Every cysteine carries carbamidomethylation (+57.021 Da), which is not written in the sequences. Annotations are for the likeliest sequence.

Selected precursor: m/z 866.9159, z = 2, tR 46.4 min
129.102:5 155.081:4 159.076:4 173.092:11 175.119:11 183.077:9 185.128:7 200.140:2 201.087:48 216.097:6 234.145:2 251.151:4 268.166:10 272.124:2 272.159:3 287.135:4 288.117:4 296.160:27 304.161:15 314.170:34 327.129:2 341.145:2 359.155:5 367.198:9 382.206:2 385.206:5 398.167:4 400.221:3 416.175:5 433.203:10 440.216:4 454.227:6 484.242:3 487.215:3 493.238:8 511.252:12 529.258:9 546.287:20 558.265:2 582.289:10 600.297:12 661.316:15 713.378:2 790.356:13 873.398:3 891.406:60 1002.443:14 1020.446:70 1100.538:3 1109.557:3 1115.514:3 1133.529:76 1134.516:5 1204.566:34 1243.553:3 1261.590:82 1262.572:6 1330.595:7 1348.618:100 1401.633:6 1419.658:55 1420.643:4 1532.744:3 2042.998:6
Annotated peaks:
- 175.119: y1 +R
- 304.161: y2 +E
- 433.203: y3 +E
- 546.287: y4 +I
- 661.316: y5 +D
- 790.356: y6 +E
- 891.406: y7 +T
- 1020.446: y8 +E
- 1133.529: y9 +L
- 1204.566: y10 +A
- 1261.590: y11 +G
- 1348.618: y12 +S
- 1419.658: y13 +A
- 1532.744: y14 +L
- 201.087: b2 +EA
- 314.170: b3 +L
- 385.206: b4 +A
- 529.258: b6 +SG
- 600.297: b7 +A
- 713.378: b8 +L
- 287.135: y2-NH3
- 416.175: y3-NH3
- 873.398: y7-H2O
- 1002.443: y8-H2O
- 1115.514: y9-H2O
- 558.265: y9-H2O^2
- 183.077: b2-H2O
- 296.160: b3-H2O
- 367.198: b4-H2O
- 454.227: b5-H2O
- 511.252: b6-H2O
- 582.289: b7-H2O
- 173.092: a2
- 159.076: internal-AS
- 185.128: internal-AL
- 216.097: internal-ASG
- 272.159: internal-LAS
Match: EALASGALETEDIEER
Probability correct: 99%
Mods: none
Precursor error: +0.6 ppm
Cleavages seen: 14 of 15
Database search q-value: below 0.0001
Source protein: Deacetylase sirtuin-type domain-containing protein (SMACR_02226, A0A8S8ZPZ5)
Protein positions: 222-237

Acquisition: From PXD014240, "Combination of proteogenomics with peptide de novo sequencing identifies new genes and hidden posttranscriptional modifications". The biological material was derived from Sordaria macrospora. Conditions of this sample: strain: R19027 (wild type); genotype: wild type; genome: PRJNA391581; material: mycelium; time: 7 days; medium: BMM liquid medium; method: trypsin digestion, pH 8. The proteins had been digested by trypsin.